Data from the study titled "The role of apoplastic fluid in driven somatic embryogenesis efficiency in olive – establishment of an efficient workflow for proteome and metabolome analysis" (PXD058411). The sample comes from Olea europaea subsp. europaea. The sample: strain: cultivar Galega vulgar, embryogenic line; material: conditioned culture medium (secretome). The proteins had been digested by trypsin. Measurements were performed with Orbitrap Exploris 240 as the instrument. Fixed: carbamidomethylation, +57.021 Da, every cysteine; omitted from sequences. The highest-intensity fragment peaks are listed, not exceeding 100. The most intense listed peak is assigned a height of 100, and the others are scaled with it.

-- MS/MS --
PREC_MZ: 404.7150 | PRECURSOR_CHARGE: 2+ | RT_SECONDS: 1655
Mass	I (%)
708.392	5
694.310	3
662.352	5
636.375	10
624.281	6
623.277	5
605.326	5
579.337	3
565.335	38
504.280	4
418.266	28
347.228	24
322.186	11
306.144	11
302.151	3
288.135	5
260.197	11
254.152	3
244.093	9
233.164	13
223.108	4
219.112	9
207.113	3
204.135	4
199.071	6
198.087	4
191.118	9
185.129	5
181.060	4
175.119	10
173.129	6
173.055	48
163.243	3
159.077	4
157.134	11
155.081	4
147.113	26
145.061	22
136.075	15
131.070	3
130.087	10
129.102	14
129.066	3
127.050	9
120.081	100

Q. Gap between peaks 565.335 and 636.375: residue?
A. The two peaks differ by 71.040; this matches alanine (A), residue mass 71.037.

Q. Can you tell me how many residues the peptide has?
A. The peptide has 8 residues.

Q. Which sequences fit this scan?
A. DGAFASLK (confidence 99%)

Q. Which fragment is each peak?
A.
* 120.08 = immonium F
* 129.07 = int. GA
* 129.10 = y1-18
* 130.09 = y1-17
* 145.06 = a2
* 147.11 = y1
* 159.08 = int. AS
* 173.06 = b2
* 191.12 = int. AF-28
* 219.11 = int. AF
* 244.09 = b3
* 260.20 = y2
* 288.14 = int. FAS-18
* 306.14 = int. FAS
* 347.23 = y3
* 418.27 = y4
* 565.34 = y5
* 636.38 = y6

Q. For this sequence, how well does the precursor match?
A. The theoretical value, m/z 404.7136, yields a relative error of +3.4 ppm.

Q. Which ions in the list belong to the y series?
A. y1, y2, y3, y4, y5 and y6.

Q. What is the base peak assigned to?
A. Ion immonium F is the peak at m/z 120.081: the immonium ion of phenylalanine.